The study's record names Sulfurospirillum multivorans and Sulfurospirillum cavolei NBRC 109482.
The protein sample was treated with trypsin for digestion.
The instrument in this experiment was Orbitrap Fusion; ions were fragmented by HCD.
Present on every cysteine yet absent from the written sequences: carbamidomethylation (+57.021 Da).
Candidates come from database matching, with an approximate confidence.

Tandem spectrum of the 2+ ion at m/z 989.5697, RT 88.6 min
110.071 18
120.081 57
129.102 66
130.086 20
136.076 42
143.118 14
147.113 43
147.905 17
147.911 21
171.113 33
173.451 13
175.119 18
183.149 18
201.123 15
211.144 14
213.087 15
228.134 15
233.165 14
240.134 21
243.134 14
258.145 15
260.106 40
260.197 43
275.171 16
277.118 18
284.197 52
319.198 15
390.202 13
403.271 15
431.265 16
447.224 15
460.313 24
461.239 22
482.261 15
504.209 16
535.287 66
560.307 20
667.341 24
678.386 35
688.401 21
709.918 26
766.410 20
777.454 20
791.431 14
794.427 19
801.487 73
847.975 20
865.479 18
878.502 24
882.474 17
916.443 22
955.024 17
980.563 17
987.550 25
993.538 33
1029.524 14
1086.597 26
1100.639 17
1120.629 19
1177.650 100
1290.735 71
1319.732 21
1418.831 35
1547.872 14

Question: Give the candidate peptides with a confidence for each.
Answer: VALFEKLGELTVSMSIIK (confidence 0.99)

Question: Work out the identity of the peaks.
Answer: 147.113 = y1; 260.197 = y2; 460.313 = y4; 678.386 = y6; 777.454 = y7; 878.502 = y8; 1120.629 = y10; 1177.650 = y11; 1290.735 = y12; 1418.831 = y13; 709.918 = y13^2; 1547.872 = y14; 847.975 = y15^2; 171.113 = b2; 284.197 = b3; 431.265 = b4; 560.307 = b5; 688.401 = b6; 801.487 = b7; 987.550 = b9; 1100.639 = b10; 129.102 = y1-H2O; 130.086 = y1-NH3; 794.427 = b15-H2O^2; 143.118 = a2; 403.271 = a4; 980.563 = parent-H2O^2; 201.123 = internal TV; 240.134 = internal EK-H2O; 243.134 = internal EL; 258.145 = internal EK; 277.118 = internal FE; 390.202 = internal LFE; 461.239 = internal ALFE; 120.081 = imm F

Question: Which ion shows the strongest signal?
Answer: The identity of the m/z 1177.650 peak is y11: the last 11 residues (GELTVSMSIIK), charge 1+.

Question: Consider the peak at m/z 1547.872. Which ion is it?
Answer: Peak m/z 1547.872 -> y14: the last 14 residues (EKLGELTVSMSIIK), charge 1+.

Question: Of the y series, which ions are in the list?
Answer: y1, y2, y4, y6, y7, y8, y10, y11, y12, y13, y14 and y15.